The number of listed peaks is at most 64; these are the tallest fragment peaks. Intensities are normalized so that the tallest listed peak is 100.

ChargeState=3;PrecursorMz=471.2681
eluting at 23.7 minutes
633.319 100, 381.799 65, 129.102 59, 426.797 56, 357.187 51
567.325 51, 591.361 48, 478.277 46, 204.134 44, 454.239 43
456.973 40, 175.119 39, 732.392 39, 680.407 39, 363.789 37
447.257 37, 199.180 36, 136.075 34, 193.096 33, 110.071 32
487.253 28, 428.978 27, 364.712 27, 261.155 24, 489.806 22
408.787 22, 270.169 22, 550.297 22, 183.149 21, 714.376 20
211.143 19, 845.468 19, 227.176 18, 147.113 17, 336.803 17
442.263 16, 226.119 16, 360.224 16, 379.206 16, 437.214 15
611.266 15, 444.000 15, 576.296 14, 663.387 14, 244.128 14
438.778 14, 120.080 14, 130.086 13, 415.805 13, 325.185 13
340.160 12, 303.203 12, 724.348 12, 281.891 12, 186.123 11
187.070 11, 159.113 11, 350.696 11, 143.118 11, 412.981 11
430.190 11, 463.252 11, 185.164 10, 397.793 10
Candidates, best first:
* KNNPLLVGESGVGK	almost certain
Monoisotopic mass: 1410.7831 Da
Share of listed intensity explained: 43%
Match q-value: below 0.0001
Observed mass: 1410.782 Da
Order not fixed by the main ion series: K1-N3
Peak identities:
147.11: y1
204.13: y2
303.20: y3
360.22: y4
447.26: y5
576.30: y6
633.32: y7
732.39: y8
845.47: y9
357.19: b3
454.24: b4
567.33: b5
680.41: b6
129.10: y1-H2O
130.09: y1-NH3
186.12: y2-H2O
714.38: y8-H2O
226.12: b2-NH3
340.16: b3-NH3
437.21: b4-NH3
550.30: b5-NH3
663.39: b6-NH3
244.13: internal SGV
325.19: internal NPL

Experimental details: The peptides result from digestion with trypsin. Measured on Q Exactive (HCD).